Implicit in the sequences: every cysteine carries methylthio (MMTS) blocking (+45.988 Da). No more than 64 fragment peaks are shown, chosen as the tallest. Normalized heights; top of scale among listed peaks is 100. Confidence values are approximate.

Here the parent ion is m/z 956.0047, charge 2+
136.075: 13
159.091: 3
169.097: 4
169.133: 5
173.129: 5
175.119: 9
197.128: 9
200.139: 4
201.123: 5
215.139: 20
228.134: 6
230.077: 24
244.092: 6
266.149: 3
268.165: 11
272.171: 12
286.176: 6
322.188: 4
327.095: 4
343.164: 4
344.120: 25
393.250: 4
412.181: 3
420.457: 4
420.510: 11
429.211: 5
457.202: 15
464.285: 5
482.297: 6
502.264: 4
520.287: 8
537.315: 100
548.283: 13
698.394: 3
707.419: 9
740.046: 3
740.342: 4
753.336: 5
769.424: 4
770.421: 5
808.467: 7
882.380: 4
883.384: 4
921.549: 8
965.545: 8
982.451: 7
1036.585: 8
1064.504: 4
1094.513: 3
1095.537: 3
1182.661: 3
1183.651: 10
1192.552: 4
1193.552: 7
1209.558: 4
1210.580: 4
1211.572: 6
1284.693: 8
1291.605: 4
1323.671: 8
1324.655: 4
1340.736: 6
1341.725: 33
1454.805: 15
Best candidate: DNNLLGTFDLTGIPPAPR 0.99
Mods: none
Molecular formula: C85H135N23O27
Mass error: +2.7 ppm
Intensity explained: 63%
Bond coverage: 13 of 17
Stretches of unproven order: D1-N2, G12-I13, P14-A16
Fragment matches:
ion	m/z
y1	175.119
y2	272.171
y5	537.315
y7	707.419
y8	808.467
y9	921.549
y10	1036.585
y11	1183.651
y12	1284.693
y13	1341.725
y14	1454.805
b2	230.077
b3	344.120
b4	457.202
y5-NH3	520.287
b3-NH3	327.095
a4	429.211
internal PA	169.097
internal LT-H2O	197.128
internal NL-CO	200.139
internal LT	215.139
internal NL	228.134
internal PPA	266.149
internal GIP	268.165

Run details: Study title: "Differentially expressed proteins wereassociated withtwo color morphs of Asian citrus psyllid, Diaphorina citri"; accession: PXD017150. The sample derives from Diaphorina citri. Whole psyllids cryoground, TCA/acetone precipitation, urea/TEAB resuspension, DTT reduction, MMTS alkylation, trypsin digestion, MCX SPE cleanup; LC-MS/MS on a Q Exactive. Proteins were subjected to digestion with trypsin. Data acquired on Q Exactive.